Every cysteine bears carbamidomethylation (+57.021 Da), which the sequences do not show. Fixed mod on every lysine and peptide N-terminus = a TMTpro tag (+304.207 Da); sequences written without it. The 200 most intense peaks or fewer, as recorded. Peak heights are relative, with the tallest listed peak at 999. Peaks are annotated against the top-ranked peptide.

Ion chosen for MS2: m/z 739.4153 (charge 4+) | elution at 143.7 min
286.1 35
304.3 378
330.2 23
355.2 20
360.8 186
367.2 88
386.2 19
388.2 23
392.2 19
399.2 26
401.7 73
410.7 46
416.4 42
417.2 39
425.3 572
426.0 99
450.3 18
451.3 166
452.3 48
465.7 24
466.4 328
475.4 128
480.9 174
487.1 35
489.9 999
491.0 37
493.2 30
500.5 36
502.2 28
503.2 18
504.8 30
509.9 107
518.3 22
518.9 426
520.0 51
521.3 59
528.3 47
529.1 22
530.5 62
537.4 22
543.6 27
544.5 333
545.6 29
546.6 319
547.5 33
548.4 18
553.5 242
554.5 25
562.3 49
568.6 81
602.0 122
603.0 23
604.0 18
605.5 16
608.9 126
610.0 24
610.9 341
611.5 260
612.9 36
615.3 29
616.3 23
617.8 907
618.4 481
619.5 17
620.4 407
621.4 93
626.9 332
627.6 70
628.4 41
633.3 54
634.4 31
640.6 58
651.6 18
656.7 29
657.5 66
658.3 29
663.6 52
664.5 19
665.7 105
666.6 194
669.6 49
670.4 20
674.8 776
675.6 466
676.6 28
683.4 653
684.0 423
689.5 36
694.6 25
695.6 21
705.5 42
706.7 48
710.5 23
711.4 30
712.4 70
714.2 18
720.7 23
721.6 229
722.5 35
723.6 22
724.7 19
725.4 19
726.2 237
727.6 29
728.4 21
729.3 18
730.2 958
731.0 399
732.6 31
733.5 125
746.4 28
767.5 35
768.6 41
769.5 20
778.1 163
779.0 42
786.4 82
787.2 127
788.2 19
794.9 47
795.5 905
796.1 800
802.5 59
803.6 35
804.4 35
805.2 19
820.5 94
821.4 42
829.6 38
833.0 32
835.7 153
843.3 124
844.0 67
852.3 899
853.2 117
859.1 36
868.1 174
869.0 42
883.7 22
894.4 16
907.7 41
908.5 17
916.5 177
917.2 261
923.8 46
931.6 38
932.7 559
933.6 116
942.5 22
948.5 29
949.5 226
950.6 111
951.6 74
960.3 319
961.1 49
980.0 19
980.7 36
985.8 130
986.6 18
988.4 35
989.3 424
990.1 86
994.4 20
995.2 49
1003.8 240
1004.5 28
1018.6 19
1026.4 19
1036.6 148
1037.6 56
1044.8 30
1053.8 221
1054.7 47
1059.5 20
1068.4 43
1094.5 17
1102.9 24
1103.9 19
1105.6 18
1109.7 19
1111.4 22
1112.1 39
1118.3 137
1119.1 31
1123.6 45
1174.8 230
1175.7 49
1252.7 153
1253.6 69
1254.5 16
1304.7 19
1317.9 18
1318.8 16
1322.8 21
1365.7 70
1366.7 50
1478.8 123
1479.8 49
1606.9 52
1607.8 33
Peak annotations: y1 +K 451.3, y2(2+) +R 304.3, y3(2+) +L 360.8, y4(2+) +E 425.3, y5(2+) +E 489.9, y6(2+) +L 546.6, y7(2+) +E 610.9, y10(2+) +LQQ 795.5, y11(2+) +L 852.3, y11(3+) 568.6, y12(2+) +E 916.5, y13(2+) +S 960.3, y14(2+) +S 1003.8, b2 +SE 521.3, b3 +V 620.4, b4 +L 733.5, b5 +S 820.5, b6 +E 949.5, b6(2+) 475.4, b7 +S 1036.6, b8 +S 1123.6, b10 +EL 1365.7, b10(2+) 683.4, b11 +L 1478.8, b12 +Q 1606.9, b13(2+) +Q 868.1, b14(2+) +E 932.7, b15(2+) +L 989.3, b16(2+) +E 1053.8, b17(2+) +E 1118.3, b18(2+) +L 1174.8, y8(2+) or b10-H2O(2+) 674.8, b9 or b19(2+) 1252.7, y1 13C 452.3, b3 13C 621.4, b5 13C 821.4, b6 13C 950.6, b7 13C 1037.6, b10 13C 1366.7, b11 13C 1479.8, b12 13C 1607.8
Matches:
1. SEVLSESSELLQQELEELRK [0.99]
Modified residues: only the fixed ones
Formula: C115[13C]14H218N28[15N]4O45
Calculated mass: 2953.6105 Da
Mass error: +7.3 ppm
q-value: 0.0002
Source protein: Thyroid receptor-interacting protein 11 (TRIP11, Q15643)
Measured neutral mass: 2953.632 Da
Order not shown by the fragments: S1-E2

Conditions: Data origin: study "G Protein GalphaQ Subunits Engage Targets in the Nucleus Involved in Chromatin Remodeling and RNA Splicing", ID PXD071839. The origin of the sample is Homo sapiens. Experimental condition: strain: HEK293A; material: cells; extract: streptavidin pulldown of biotinylated proteins; multiplexed conditions: Galphaq(Q209L)-TurboID, Galphaq(wild type)-TurboID, TurboID-CaaX control. The peptides result from digestion with trypsin. Fragmentation: CID; instrument: Orbitrap Fusion. MS2 resolution: low (0.5 m/z tolerance).